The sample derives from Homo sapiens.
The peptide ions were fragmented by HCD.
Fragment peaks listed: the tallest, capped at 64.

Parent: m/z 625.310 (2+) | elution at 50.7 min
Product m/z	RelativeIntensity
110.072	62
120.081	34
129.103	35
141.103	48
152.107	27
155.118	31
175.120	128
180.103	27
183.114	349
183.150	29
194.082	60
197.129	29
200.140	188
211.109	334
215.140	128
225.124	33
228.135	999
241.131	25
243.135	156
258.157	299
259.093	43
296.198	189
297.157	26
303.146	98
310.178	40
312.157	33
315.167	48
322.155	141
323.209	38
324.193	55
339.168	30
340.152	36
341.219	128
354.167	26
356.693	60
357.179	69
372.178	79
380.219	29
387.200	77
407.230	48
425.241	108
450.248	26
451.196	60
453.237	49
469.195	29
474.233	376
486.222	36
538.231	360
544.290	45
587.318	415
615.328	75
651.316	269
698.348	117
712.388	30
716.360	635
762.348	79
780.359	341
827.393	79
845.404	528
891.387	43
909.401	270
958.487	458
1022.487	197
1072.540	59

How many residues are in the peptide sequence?
Number of residues: 10.

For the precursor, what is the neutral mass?
1248.605 Da, where the mass equals 2 times (m/z − 1.00728).

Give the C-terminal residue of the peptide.
Arginine, R.

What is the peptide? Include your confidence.
LNLEELSEM[Oxidation]R
Confidence: 99%
Next best: none in contention

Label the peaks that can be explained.
175.120 y1; 200.140 a2; 211.109 b2-17; 215.140 internal-LE-28; 225.124 internal-LE-18; 228.135 b2; 243.135 internal-LE; 258.157 y2-64; 259.093 internal-EE; 322.155 y2; 323.209 b3-18; 324.193 b3-17; 339.168 internal-NLE-18; 341.219 b3; 354.167 internal-LEE-18; 357.179 internal-NLE; 372.178 internal-LEE; 387.200 y3-64; 451.196 y3; 453.237 b4-17; 474.233 y4-64; 486.222 internal-NLEE; 538.231 y4; 587.318 y5-64; 651.316 y5; 712.388 b6; 716.360 y6-64; 762.348 y6-18; 780.359 y6; 845.404 y7-64; 891.387 y7-18; 909.401 y7; 958.487 y8-64; 1022.487 y8

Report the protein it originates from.
Protein OS-9 (OS9, Q13438), residues 31 to 40.

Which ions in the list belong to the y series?
y1, y2, y3, y4, y5, y6, y7 and y8.